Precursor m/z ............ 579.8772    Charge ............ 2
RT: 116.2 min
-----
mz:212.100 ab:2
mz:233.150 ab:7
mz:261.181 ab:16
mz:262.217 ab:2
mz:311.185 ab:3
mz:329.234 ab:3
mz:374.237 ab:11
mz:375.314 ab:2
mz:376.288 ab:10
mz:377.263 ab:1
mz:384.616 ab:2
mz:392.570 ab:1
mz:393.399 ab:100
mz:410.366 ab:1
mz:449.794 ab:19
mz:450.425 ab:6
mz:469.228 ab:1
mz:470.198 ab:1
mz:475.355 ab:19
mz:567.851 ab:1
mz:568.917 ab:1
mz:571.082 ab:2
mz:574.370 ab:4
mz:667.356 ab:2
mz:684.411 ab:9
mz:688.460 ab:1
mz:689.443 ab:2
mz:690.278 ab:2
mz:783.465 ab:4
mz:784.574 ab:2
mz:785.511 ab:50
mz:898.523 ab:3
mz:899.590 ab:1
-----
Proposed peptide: FIIPNVVK(+229.16) (very high)
PTMs: a TMT 6/10/11-plex tag on K8; Chemical formula: C54[13C]4H96N11[15N]O12; Calculated mass: 1157.7375 Da; Precursor mass error: +2.0 ppm; Intensity explained: 43%; Backbone bonds with an ion: 5 of 7; Protein match: L-lactate dehydrogenase A chain (LDHA, P00338); Organism: Homo sapiens; Observed mass: 1157.740 Da; Stretches of unproven order: F1-I2, N5-V6
Labelled peaks: 785.51 [y5+], 475.36 [y2+], 449.79 [y6++], 374.24 [b3+], 376.29 [y1+], 684.41 [b6+], 783.47 [b7+], 212.10 [int PN], 667.36 [b6-NH3+], 688.46 [y4+]

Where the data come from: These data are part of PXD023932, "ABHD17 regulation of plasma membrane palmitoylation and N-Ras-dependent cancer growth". Sampled organism(s): Homo sapiens. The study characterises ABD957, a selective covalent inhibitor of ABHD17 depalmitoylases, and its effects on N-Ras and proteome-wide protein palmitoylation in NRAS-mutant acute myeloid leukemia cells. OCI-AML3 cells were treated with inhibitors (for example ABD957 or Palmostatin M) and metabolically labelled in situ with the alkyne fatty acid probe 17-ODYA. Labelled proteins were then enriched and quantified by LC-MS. The sample: strain: OCI-AML3; material: cells. Cleavage enzyme: trypsin. Peptide fragmentation: CID.